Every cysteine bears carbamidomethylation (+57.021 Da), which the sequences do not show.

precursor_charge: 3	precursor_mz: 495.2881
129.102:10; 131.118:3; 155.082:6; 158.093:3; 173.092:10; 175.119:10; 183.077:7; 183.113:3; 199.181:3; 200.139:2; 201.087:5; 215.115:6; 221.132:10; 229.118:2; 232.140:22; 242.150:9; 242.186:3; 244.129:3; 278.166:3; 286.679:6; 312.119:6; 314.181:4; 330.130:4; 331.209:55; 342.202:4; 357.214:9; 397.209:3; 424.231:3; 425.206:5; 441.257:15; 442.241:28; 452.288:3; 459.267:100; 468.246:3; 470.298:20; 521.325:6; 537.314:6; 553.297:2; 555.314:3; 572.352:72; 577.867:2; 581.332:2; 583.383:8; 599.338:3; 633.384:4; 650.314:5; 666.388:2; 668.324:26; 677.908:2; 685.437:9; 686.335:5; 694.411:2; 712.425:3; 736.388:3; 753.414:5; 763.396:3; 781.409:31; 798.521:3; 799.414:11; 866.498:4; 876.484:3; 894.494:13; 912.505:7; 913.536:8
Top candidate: EAELKDLLLQVGR (confidence 0.99)
Modified residues: none; Formula: C65H114N18O21; Theoretical neutral mass: 1482.8406 Da; Stretches of unproven order: K5-D6
Marked peaks:
459.267 → y4
572.352 → y5
331.209 → y3
781.409 → b7-H2O
442.241 → y4-NH3
668.324 → b6-H2O
232.140 → y2
470.298 → LKDL internal
441.257 → y4-H2O
894.494 → b8-H2O
799.414 → b7
173.092 → a2
175.119 → y1
357.214 → LKD internal
685.437 → y6
242.150 → LQ internal
912.505 → b8
183.077 → b2-H2O
521.325 → y9++
215.115 → y2-NH3
312.119 → b3-H2O
286.679 → y5++
425.206 → b4-H2O
201.087 → b2
686.335 → b6
342.202 → DLL internal
330.130 → b3
314.181 → y3-NH3
633.384 → y11-H2O++
158.093 → y1-NH3
244.129 → KD internal
798.521 → y7
278.166 → y5-NH3++
242.186 → LK internal
677.908 → y12++
229.118 → DL internal
553.297 → b5-H2O
577.867 → y10++

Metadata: The sample: run type: standard. How were the ions fragmented? By HCD. No biological sample was used; the peptides were synthesised.